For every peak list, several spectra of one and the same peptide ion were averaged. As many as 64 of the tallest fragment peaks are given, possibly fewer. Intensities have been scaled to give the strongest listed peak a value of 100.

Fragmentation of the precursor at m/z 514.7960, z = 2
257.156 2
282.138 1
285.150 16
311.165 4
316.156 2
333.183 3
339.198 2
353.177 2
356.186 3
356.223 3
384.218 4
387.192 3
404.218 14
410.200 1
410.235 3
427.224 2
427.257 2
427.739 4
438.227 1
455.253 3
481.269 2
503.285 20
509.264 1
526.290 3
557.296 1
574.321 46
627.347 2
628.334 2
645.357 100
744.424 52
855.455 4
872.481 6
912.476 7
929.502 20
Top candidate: VGQVAAVASAR [confident]
Mods: none; Calculated mass: 1027.5774 Da; Intensity explained: 95%; Residues the ladder does not order: S9-R11
Ion assignments: 333.183 (y3 +SAR), 404.218 (y4 +A), 503.285 (y5 +V), 574.321 (y6 +A), 645.357 (y7 +A), 744.424 (y8 +V), 872.481 (y9 +Q), 929.502 (y10 +G), 285.150 (b3 +VGQ), 384.218 (b4 +V), 455.253 (b5 +A), 526.290 (b6 +A), 316.156 (y3-NH3), 387.192 (y4-NH3), 557.296 (y6-NH3), 627.347 (y7-H2O), 628.334 (y7-NH3), 855.455 (y9-NH3), 427.739 (y9-H2O^2), 912.476 (y10-NH3), 438.227 (b5-NH3), 509.264 (b6-NH3), 257.156 (a3), 356.223 (a4), 427.257 (a5), 356.186 (int(GQVA))

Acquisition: Sample source (organism): Zea mays. Fragmentation type: CID.